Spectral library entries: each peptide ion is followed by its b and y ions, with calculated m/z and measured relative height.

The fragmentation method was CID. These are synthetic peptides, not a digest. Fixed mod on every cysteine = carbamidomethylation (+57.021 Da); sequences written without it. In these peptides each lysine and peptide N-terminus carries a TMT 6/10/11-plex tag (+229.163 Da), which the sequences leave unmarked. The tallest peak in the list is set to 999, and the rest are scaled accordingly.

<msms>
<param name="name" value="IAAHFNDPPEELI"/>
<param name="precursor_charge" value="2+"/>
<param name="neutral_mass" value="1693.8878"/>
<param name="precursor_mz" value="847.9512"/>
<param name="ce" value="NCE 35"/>
<mz>343.254 414.291 485.328 499.766 548.293 596.819 600.324 622.387 661.341 697.377 725.862 769.456 782.404 812.404 883.499 998.526 1073.515 1095.578 1210.574</mz>
<intensity>10 20 30 30 30 20 20 50 120 699 559 60 460 30 80 999 20 30 10</intensity>
<ann>"b1" "b2" "b3" "b7(2+)" "b8(2+)" "b9(2+)" "y5" "b4" "b10(2+)" "y6" "b11(2+)" "b5" "b12(2+)" "y7" "b6" "b7" "y9" "b8" "y10"</ann>
</msms>

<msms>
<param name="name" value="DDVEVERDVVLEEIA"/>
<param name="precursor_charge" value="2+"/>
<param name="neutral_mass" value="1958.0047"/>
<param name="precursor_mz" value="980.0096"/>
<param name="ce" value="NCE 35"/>
<mz>345.197 460.224 461.224 559.292 594.291 643.825 688.335 693.359 749.901 772.445 787.404 814.422 878.944 887.472 916.446 935.486 1043.573 1172.616 1187.574 1271.684 1286.643 1385.711 1400.727 1498.795 1499.795 1614.822 1627.838 1756.880</mz>
<intensity>40 100 10 20 90 30 60 80 140 30 40 250 999 10 70 569 40 20 50 30 20 40 20 20 90 30 10 10</intensity>
<ann>"b1" "b2" "y4" "b3" "b8(2+)" "b9(2+)" "b4" "b10(2+)" "b11(2+)" "y7" "b5" "b12(2+)" "b13(2+)" "y8" "b6" "b14(2+)" "y9" "y10" "b8" "y11" "b9" "b10" "y12" "b11" "y13" "y14" "b12" "b13"</ann>
</msms>

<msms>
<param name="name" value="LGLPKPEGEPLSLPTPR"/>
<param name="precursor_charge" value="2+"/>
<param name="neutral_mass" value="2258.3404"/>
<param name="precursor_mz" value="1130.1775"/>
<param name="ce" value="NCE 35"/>
<mz>343.254 400.276 470.272 513.360 583.356 625.897 670.388 690.419 795.487 825.475 839.003 874.001 880.525 895.545 930.543 959.054 967.670 994.595 1009.568 1043.122 1064.723 1066.589 1193.766 1195.632 1250.787 1292.684 1379.830 1589.967 1649.942 1676.999 1746.995 1790.083 1860.079 1917.101 1988.183</mz>
<intensity>67 183 100 350 50 33 50 33 50 33 50 999 682 67 100 216 450 50 33 50 17 466 283 17 50 833 483 67 50 50 799 100 33 133 17</intensity>
<ann>"b1" "b2" "y4" "b3" "y5" "b8(2+)" "y6" "b9(2+)" "b11(2+)" "y13(2+)" "b12(2+)" "y14(2+)" "y8" "b13(2+)" "y15(2+)" "y16(2+)" "b5" "b15(2+)" "y9" "b16(2+)" "b6" "y10" "b7" "y11" "b8" "y12" "b9" "b11" "y13" "b12" "y14" "b13" "y15" "y16" "b15"</ann>
</msms>

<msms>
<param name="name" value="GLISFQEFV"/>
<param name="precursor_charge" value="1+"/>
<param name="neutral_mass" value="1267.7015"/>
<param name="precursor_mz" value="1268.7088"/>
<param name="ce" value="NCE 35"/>
<mz>400.276 513.360 600.392 747.460 875.519 1004.561 1151.630</mz>
<intensity>110 220 200 200 450 999 759</intensity>
<ann>"b2" "b3" "b4" "b5" "b6" "b7" "b8"</ann>
</msms>

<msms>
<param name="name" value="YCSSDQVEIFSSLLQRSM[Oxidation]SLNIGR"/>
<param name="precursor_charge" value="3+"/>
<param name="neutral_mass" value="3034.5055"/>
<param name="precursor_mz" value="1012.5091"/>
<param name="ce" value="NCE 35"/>
<mz>842.355 970.414 1097.586 1198.525 1290.695 1322.147</mz>
<intensity>999 333 666 333 333 333</intensity>
<ann>"b5" "b6" "y19(2+)" "b8" "y11" "y23(2+)"</ann>
</msms>